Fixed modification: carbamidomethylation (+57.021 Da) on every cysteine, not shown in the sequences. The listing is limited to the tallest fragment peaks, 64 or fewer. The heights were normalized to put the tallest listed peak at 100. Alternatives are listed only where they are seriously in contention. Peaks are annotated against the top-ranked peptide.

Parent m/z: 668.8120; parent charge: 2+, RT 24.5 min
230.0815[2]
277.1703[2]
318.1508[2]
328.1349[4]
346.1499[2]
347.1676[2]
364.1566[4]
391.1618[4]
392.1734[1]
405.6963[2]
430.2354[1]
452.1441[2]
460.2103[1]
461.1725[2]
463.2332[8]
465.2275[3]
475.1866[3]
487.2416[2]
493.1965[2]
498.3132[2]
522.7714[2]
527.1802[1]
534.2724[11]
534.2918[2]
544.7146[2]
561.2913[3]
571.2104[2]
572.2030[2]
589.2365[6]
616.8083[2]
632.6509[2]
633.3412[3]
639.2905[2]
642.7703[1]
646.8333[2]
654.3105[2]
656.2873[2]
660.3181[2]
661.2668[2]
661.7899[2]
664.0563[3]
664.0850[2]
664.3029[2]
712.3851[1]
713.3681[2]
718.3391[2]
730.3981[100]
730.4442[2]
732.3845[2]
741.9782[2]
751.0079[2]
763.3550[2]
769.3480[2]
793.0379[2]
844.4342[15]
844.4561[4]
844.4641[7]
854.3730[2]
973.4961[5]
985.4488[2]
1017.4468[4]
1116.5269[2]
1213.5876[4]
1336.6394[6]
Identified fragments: 463.2332 y5, 534.2724 y6 +A, 633.3412 y7 +V, 730.3981 y8 +P, 844.4342 y9 +N, 973.4961 y10 +E, 487.2416 y10^2, 364.1566 b3 +ESF, 493.1965 b4 +E, 712.3851 y8-H2O, 713.3681 y8-NH3, 346.1499 b3-H2O, 475.1866 b4-H2O, 589.2365 b5-H2O, 660.3181 prec-NH3^2, 1336.6394 prec
Proposed sequence: ESFENPVAGSGSR
Certainty: secure
Elemental formula: C55H85N17O22 | Bonds covered: 6 of 12 | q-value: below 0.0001 | Neutral mass: 1335.609 Da | Order taken from the database: E1-F3, G9-R13

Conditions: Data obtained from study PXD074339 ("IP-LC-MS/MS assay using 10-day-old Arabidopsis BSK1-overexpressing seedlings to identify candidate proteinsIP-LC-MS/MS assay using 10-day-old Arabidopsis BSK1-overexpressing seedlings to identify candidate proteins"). Species sampled: Arabidopsis thaliana. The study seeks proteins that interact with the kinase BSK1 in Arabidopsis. Sample conditions: material: seedlings; time: 10 days; extract: anti-GFP immunoprecipitation. Digestion: trypsin. Precursors were fragmented using CID; instrument: timsTOF Pro.